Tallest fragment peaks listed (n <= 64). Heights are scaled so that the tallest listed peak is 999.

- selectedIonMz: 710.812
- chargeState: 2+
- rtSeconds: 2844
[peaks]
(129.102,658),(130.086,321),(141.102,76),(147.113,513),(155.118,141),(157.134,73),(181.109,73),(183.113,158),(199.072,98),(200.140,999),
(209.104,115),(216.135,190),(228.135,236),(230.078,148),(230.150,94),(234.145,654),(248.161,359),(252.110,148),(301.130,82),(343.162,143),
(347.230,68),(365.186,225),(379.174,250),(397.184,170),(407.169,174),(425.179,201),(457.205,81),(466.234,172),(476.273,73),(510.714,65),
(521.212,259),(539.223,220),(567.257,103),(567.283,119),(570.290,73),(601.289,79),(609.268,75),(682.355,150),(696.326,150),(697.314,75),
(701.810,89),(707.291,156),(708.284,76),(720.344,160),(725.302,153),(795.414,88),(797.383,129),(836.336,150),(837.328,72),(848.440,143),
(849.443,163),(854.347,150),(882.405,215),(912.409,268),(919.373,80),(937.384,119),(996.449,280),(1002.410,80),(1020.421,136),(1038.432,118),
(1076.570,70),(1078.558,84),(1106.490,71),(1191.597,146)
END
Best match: ESAHNWETTMSK (confidence 0.99)
Modified residues: none | Formula: C59H89N17O22S | Calculated mass: 1419.6089 Da | Cleavages seen: 9 of 11 | Source protein: Lipoprotein (HMPREF0397_1998, D5RFL3) | Residues: 36-47 | Precursor neutral mass: 1419.609 Da
Ions assigned: 129.102 (y1-H2O), 130.086 (y1-NH3), 147.113 (y1), 181.109 (int. AH-CO), 199.072 (b2-H2O), 209.104 (int. AH), 216.135 (y2-H2O), 234.145 (y2), 252.110 (int. HN), 301.130 (int. NW), 365.186 (y3), 397.184 (a4), 407.169 (b4-H2O), 425.179 (b4), 466.234 (y4), 521.212 (b5-H2O), 539.223 (b5), 567.257 (y9++), 567.283 (y5), 696.326 (y6), 701.810 (precursor-H2O++), 707.291 (b6-H2O), 725.302 (b6), 836.336 (b7-H2O), 854.347 (b7), 882.405 (y7), 937.384 (b8-H2O), 996.449 (y8), 1038.432 (b9-H2O)
Probable co-eluting peptide: NIDNLKEDEVTK, 2+, precursor 709.36. Ions: 228.135 (b2), 248.161 (y2), 343.162 (b3), 347.230 (y3), 457.205 (b4), 476.273 (y4), 570.290 (b5), 720.344 (y6), 848.440 (y7)

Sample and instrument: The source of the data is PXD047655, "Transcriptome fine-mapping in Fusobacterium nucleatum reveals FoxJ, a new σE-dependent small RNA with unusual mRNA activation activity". organism=Fusobacterium nucleatum subsp. nucleatum ATCC 23726. The sample: strain: ATCC 23726; material: cells; genome: NZ_CP028109.1. The sample was digested using trypsin. Setup: Orbitrap Fusion, HCD.